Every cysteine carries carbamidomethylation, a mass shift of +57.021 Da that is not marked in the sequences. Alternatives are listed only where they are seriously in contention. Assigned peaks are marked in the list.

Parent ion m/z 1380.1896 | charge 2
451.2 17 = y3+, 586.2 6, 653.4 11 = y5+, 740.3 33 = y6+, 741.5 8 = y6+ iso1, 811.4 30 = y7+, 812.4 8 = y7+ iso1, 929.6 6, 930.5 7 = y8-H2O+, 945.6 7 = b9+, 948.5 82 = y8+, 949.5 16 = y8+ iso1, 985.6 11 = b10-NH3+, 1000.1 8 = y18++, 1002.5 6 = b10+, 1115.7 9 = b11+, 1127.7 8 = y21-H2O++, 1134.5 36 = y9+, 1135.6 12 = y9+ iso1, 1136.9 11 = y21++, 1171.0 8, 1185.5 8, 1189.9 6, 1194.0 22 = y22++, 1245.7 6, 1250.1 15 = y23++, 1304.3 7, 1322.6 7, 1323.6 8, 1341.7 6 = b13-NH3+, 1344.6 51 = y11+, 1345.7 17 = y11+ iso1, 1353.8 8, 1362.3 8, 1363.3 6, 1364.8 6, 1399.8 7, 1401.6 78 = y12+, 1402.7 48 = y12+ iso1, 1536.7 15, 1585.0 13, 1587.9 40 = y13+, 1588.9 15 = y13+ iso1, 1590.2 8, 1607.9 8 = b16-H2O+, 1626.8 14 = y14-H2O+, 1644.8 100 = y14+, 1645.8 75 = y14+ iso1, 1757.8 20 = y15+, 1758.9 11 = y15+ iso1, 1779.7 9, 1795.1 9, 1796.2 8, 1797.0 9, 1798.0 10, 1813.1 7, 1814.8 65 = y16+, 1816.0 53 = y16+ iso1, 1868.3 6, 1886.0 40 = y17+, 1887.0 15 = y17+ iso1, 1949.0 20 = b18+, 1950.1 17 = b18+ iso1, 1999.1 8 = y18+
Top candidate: FLINSGELAGLGWGPLWHASSDFER
Confidence in the match: fairly high, 90%
Other possibilities: none close
Molecular formula: C128H183N33O36
Monoisotopic mass: 2758.3503 Da
Precursor mass error: +5.2 ppm
Intensity explained: 85%
Bond coverage: 17 of 24
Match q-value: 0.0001
Protein: Small ribosomal subunit protein mS29 (Tb06.3A7.780, Q585C2)
Position in protein: 415-439
Taxon: Trypanosoma brucei
Neutral mass: 2758.365 Da
Residues whose order the peaks leave open: F1-L2, S5-E7, P15-L16, S21-D22, F23-R25

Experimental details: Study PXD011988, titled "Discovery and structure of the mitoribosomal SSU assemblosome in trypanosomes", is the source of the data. Species sampled: Trypanosoma brucei brucei TREU927. Conditions of this sample: strain: TREU927; material: affinity-purified mitoribosomal small subunit assembly intermediate. The peptides come from proteins digested with trypsin. The instrument was LTQ Orbitrap Elite. MS2 resolution: low (0.5 m/z tolerance).